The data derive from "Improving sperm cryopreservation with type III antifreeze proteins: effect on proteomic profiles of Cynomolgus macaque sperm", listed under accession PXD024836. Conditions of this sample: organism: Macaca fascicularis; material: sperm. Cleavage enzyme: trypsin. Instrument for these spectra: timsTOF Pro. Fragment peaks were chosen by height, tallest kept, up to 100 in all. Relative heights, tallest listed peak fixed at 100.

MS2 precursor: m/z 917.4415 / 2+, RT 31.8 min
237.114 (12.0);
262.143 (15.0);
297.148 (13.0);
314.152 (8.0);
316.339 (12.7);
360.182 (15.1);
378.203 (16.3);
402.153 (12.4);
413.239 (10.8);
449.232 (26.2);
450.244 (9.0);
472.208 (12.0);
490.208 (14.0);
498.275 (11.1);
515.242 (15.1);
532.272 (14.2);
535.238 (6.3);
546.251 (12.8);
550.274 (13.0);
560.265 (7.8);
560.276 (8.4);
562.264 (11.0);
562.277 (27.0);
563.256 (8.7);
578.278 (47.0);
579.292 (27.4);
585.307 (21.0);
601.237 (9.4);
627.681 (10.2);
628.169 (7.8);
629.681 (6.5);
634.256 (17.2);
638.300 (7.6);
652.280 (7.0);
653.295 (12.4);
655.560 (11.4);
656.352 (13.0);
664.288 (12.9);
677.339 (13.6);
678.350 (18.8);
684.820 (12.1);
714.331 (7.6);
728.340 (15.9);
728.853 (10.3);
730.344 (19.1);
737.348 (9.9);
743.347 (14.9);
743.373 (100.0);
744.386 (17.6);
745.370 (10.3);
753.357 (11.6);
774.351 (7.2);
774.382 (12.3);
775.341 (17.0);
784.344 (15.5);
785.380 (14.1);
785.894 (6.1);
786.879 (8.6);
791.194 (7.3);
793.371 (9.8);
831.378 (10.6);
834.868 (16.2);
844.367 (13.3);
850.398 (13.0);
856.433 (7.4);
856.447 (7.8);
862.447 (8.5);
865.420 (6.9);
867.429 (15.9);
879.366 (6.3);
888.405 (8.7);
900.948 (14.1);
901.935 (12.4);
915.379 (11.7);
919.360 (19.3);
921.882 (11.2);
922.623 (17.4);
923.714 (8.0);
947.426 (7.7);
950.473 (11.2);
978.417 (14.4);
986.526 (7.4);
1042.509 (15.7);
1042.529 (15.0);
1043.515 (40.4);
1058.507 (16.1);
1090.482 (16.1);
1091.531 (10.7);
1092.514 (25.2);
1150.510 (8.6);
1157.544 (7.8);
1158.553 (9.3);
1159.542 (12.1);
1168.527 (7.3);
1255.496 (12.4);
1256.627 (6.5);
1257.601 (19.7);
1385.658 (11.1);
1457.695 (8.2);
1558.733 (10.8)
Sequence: TYIAEVDGEISASHVSR
Chance of being right: 99%
Modifications: none; Formula: C78H124N22O29; Monoisotopic mass: 1832.8905 Da; Error: -12.0 ppm; Intensity explained: 32%; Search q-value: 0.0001; Measured neutral mass: 1832.868 Da; Termini: one end was not made by the enzyme
Fragment ions:
b3 378.203
int IAEV 413.239
b4 449.232
y4 498.275
b5-H2O 560.276
b5 578.278
y11^2 579.292
y5 585.307
y6 656.352
b6 677.339
y13-NH3^2 684.820
b14-H2O^2 728.340
y14^2 728.853
b14^2 737.348
y7 743.373
b7-H2O 774.382
b15^2 786.879
b8-H2O 831.378
y8 856.447
y10 1042.529
b10 1091.531
y11 1157.544
y11 M+1 1158.553
y12 1256.627
y13 1385.658